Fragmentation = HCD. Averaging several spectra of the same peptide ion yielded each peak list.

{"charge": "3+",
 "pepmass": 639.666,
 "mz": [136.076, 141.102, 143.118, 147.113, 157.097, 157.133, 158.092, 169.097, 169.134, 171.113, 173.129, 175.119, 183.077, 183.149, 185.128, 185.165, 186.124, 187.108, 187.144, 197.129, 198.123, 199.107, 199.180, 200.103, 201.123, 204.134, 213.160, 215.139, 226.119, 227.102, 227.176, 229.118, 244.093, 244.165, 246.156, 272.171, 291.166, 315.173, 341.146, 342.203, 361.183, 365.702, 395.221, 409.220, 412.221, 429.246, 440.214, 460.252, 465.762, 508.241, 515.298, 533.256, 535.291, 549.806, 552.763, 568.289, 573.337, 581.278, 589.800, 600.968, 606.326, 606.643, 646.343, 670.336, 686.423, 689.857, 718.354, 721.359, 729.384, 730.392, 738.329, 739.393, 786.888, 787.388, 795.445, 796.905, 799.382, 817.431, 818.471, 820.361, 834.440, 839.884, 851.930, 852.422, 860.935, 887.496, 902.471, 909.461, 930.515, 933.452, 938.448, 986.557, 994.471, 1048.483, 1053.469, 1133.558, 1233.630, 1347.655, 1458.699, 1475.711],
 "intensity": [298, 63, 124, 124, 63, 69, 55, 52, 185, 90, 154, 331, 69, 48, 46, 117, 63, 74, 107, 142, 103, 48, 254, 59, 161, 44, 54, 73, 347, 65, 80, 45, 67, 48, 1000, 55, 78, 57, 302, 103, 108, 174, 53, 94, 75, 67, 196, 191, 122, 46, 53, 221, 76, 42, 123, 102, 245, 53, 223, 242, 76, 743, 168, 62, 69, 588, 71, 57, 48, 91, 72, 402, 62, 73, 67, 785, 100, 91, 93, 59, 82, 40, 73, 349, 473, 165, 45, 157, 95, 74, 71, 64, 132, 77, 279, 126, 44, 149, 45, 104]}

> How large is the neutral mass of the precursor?
First m/z − 1.00728, then × 3: 1915.976 Da.

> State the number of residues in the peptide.
Number of residues: 17.

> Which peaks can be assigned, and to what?
175.119 [y1 +R] | 246.156 [y2 +A] | 361.183 [y3 +N(+0.98)] | 730.392 [y6 +NVR] | 365.702 [y6^2] | 533.256 [y9^2 +GYD] | 589.800 [y10^2 +I] | 646.343 [y11^2 +L] | 689.857 [y12^2 +S] | 796.905 [y14^2 +DV] | 860.935 [y15^2 +Q] | 909.461 [y16^2 +P] | 606.643 [y16^3] | 197.129 [b2 +VP] | 440.214 [b4 +QD] | 739.393 [b7 +VSL] | 158.092 [y1-NH3] | 1048.483 [y9-NH3] | 851.930 [y15-H2O^2] | 852.422 [y15-NH3^2] | 169.134 [a2] | 412.221 [a4] | 143.118 [int(IG-CO)] | 169.097 [int(VS-H2O)] | 171.113 [int(IG)] | 173.129 [int(SL-CO)] | 187.108 [int(VS)] | 198.123 [int(PQ-CO)] | 199.180 [int(LI-CO)] | 201.123 [int(SL)] | 226.119 [int(PQ)] | 227.176 [int(LI)] | 244.093 [int(QD)] | 341.146 [int(PQD)] | 136.076 [immonium Y]

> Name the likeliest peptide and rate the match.
VPQDVSLIGYDNVRN(+0.98)AR
Confidence: 98%
Not ruled out: none found